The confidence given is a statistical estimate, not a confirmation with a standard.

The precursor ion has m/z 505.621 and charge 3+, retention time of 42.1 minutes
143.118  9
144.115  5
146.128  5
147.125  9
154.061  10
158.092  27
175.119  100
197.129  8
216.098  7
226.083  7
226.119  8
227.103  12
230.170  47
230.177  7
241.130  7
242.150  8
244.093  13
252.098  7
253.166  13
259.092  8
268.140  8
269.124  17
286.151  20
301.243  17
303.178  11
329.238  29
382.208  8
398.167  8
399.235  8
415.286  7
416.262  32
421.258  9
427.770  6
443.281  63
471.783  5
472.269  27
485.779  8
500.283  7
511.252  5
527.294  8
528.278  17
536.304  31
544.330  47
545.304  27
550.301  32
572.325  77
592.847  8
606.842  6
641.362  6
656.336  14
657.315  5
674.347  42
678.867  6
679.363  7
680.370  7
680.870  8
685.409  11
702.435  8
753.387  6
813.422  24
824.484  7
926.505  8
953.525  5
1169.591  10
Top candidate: (+229.16)-VNELREELQR, very strong
Modifications: a TMT 6/10/11-plex tag on the N-terminus | Molecular formula: C61[13C]4H112N19[15N]O21 | Calculated mass: 1513.8415 Da | Explained intensity: 76% | Backbone bonds with an ion: 9 of 9 | From protein: Heterogeneous nuclear ribonucleoprotein U-like protein 1 (Hnrnpul1, Q8VDM6)
Identified fragments: 158.092 y1-NH3 | 175.119 y1 | 216.098 NE-CO internal | 226.083 NE-H2O internal | 230.170 tag ion | 242.150 LQ internal | 244.093 NE internal | 259.092 EE internal | 286.151 y2-NH3 | 301.243 a1 | 303.178 y2 | 329.238 b1 | 399.235 y3-NH3 | 415.286 a2 | 416.262 y3 | 421.258 b5^2+ | 443.281 b2 | 472.269 y7^2+ | 485.779 b6^2+ | 527.294 y4-H2O | 528.278 y4-NH3 | 544.330 a3 | 545.304 y4 | 550.301 b7^2+ | 572.325 b3 | 606.842 b8^2+ | 656.336 y5-H2O | 657.315 y5-NH3 | 674.347 y5 | 685.409 b4 | 813.422 y6-NH3 | 824.484 b5-NH3 | 926.505 y7-NH3 | 953.525 b6-NH3 | 1169.591 y9-NH3

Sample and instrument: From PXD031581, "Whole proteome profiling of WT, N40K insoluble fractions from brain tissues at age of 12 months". Sample: Mus musculus. Recorded for this sample: run type: fraction series; material: hippocampus; time: 12 months of age; extract: RIPA-insoluble fraction (8 M urea, 2% SDS); tmt mix: wild type and N40K transgenic; fraction: 34. Proteolysis: trypsin. Spectra from Q Exactive HF, fragmentation method HCD.